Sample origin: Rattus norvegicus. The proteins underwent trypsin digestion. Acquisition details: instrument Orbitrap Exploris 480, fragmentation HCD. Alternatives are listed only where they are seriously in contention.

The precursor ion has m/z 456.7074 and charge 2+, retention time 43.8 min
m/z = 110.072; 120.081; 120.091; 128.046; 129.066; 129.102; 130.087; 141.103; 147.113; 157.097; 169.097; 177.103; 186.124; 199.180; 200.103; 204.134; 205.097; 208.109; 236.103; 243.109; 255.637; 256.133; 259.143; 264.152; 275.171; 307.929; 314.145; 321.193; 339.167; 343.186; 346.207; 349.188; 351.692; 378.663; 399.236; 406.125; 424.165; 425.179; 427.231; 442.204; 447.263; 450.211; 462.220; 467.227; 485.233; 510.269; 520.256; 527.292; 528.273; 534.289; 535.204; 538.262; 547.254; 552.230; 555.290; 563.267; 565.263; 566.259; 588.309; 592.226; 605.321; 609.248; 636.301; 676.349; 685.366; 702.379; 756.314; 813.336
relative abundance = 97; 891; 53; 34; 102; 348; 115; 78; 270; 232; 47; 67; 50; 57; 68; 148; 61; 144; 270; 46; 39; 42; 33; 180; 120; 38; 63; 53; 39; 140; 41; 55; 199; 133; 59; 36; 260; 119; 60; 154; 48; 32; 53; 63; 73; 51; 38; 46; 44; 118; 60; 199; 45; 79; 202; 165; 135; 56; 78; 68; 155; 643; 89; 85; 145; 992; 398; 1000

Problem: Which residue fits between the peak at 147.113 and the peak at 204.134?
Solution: Difference 57.021, in line with glycine (G) (residue mass 57.021).

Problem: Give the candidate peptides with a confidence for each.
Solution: VGFGQC(mmts)AGK - confident

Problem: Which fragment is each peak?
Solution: 147.11: y1 | 204.13: y2 | 275.17: y3 | 424.17: y4 | 552.23: y5 | 609.25: y6 | 756.31: y7 | 378.66: y7++ | 813.34: y8 | 157.10: b2 | 130.09: y1-NH3 | 186.12: y2-H2O | 535.20: y5-NH3 | 592.23: y6-NH3 | 129.10: a2 | 129.07: internal AG | 177.10: internal GF-CO | 205.10: internal GF | 120.08: immonium F